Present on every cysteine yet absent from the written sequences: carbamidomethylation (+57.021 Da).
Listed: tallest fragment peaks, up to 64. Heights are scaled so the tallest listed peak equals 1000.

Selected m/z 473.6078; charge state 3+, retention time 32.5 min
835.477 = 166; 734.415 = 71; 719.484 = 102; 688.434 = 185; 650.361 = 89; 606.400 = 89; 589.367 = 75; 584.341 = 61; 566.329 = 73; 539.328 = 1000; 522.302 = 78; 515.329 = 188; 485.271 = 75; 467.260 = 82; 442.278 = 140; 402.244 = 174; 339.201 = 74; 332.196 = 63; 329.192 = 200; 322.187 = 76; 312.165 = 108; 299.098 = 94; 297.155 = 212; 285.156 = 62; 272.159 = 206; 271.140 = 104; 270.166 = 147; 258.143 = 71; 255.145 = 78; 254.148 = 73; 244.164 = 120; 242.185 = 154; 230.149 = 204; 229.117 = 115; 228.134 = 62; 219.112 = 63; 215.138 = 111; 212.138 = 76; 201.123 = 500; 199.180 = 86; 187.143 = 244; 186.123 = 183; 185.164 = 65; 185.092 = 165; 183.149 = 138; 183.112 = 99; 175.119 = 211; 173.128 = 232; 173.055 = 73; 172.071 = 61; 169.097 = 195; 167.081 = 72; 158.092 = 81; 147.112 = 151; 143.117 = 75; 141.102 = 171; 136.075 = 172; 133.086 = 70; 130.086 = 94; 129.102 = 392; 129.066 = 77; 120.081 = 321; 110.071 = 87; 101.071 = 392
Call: VTLNGVPAQPLGPR (prob. 0.99)
Formula: C63H107N19O18
Explained intensity: 46%
Protein: Intercellular adhesion molecule 1 (ICAM1, P05362)
Position in protein: 340-353
Measured neutral mass: 1417.802 Da
Annotation:
835.477 = 166 = y8; 734.415 = 71 = b8-H2O; 719.484 = 102 = unassigned; 688.434 = 185 = unassigned; 650.361 = 89 = y6-NH3; 606.400 = 89 = unassigned; 589.367 = 75 = unassigned; 584.341 = 61 = b6; 566.329 = 73 = b6-H2O; 539.328 = 1000 = y5; 522.302 = 78 = y5-NH3; 515.329 = 188 = unassigned; 485.271 = 75 = b5; 467.260 = 82 = b5-H2O; 442.278 = 140 = y4; 402.244 = 174 = unassigned; 339.201 = 74 = internal QPL; 332.196 = 63 = unassigned; 329.192 = 200 = y3; 322.187 = 76 = unassigned; 312.165 = 108 = y3-NH3; 299.098 = 94 = unassigned; 297.155 = 212 = internal PAQ; 285.156 = 62 = internal LNG; 272.159 = 206 = unassigned; 271.140 = 104 = internal NGV; 270.166 = 147 = y5^2; 258.143 = 71 = unassigned; 255.145 = 78 = y2-NH3; 254.148 = 73 = internal GVP; 244.164 = 120 = unassigned; 242.185 = 154 = unassigned; 230.149 = 204 = unassigned; 229.117 = 115 = unassigned; 228.134 = 62 = unassigned; 219.112 = 63 = unassigned; 215.138 = 111 = unassigned; 212.138 = 76 = unassigned; 201.123 = 500 = b2; 199.180 = 86 = unassigned; 187.143 = 244 = unassigned; 186.123 = 183 = unassigned; 185.164 = 65 = unassigned; 185.092 = 165 = unassigned; 183.149 = 138 = unassigned; 183.112 = 99 = b2-H2O; 175.119 = 211 = y1; 173.128 = 232 = a2; 173.055 = 73 = unassigned; 172.071 = 61 = unassigned; 169.097 = 195 = unassigned; 167.081 = 72 = unassigned; 158.092 = 81 = y1-NH3; 147.112 = 151 = unassigned; 143.117 = 75 = unassigned; 141.102 = 171 = unassigned; 136.075 = 172 = unassigned; 133.086 = 70 = unassigned; 130.086 = 94 = unassigned; 129.102 = 392 = unassigned; 129.066 = 77 = unassigned; 120.081 = 321 = unassigned; 110.071 = 87 = unassigned; 101.071 = 392 = imm Q

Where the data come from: Sampled organism(s): Homo sapiens. MS/MS fragmentation: HCD.